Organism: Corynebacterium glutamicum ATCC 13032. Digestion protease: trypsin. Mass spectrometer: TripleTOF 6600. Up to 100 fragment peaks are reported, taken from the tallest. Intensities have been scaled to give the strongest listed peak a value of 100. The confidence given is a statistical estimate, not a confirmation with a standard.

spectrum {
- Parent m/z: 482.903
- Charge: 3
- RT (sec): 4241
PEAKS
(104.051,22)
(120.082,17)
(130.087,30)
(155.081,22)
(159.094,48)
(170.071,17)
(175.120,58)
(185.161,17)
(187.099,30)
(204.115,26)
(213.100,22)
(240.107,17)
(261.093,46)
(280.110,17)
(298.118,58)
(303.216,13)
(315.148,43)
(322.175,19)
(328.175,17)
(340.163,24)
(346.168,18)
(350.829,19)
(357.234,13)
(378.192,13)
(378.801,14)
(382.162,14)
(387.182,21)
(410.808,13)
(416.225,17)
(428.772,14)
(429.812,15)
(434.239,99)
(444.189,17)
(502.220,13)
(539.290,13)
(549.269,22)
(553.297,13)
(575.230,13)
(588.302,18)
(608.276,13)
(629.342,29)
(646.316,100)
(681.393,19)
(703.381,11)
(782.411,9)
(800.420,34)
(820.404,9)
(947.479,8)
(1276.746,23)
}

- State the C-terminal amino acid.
  The residue is arginine (R).

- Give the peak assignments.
  Imm-M (104.051), Imm-W (159.094), y1 (175.120), b2 (261.093), y6-NH3++ (315.148), y3-NH3 (346.168), y4-H2O (416.225), y4 (434.239), int EWQ (444.189), y5 (549.269), b4 (575.230), y6 (646.316)

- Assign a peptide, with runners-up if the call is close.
  MEWQIIPDASTR
ID confidence: firm
Other contenders: n/a

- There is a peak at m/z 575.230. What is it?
  Ion b4 is the peak at m/z 575.230: the first 4 residues (MEWQ), charge 1+.

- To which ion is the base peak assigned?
  The m/z 646.316 peak is y6, meaning the last 6 residues (PDASTR), charge 1+.